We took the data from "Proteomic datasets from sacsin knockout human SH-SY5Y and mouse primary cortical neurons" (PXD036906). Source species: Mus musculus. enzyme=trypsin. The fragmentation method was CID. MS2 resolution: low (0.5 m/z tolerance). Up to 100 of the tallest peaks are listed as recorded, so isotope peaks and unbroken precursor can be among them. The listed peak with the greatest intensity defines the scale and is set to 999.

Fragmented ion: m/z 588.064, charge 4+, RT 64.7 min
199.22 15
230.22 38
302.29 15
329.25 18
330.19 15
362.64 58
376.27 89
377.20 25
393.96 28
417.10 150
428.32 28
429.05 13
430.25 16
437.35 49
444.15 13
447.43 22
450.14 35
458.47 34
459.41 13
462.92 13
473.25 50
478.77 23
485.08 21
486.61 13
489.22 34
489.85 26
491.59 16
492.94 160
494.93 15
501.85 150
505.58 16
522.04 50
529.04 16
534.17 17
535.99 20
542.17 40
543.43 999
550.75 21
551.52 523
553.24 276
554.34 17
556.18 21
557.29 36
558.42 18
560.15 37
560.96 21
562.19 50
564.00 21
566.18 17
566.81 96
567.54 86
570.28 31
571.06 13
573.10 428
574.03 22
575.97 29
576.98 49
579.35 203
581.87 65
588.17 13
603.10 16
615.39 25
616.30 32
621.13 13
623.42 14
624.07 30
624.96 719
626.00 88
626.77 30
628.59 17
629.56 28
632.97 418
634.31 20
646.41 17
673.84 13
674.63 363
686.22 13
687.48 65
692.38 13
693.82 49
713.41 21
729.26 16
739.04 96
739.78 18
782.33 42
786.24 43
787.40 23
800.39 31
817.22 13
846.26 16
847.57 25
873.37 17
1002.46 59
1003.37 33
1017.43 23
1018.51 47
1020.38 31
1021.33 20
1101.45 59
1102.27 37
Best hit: (tmt)-VEVNDSEVYPTEREPK(tmt)
Estimated confidence: 99%
Molecular formula: C97[13C]8H167N23[15N]2O35
Intensity explained: 57%
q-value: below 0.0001
From protein: Rho guanine nucleotide exchange factor 11 (Arhgef11, Q68FM7)
Protein's organism: Mus musculus
Neutral mass: 2348.227 Da
Assignments:
376.27 y1
473.25 y2
543.43 y7++
624.96 y8++
417.10 y8+++
739.04 y10++
782.33 y11++
557.29 b3
786.24 b5
1002.46 b7
501.85 b7++
1101.45 b8
551.52 b8++
632.97 b9++
492.94 y10+++ or b7-H2O++
674.63 y9++ or y15+++
377.20 y1 13C
1003.37 b7 13C
1102.27 b8 13C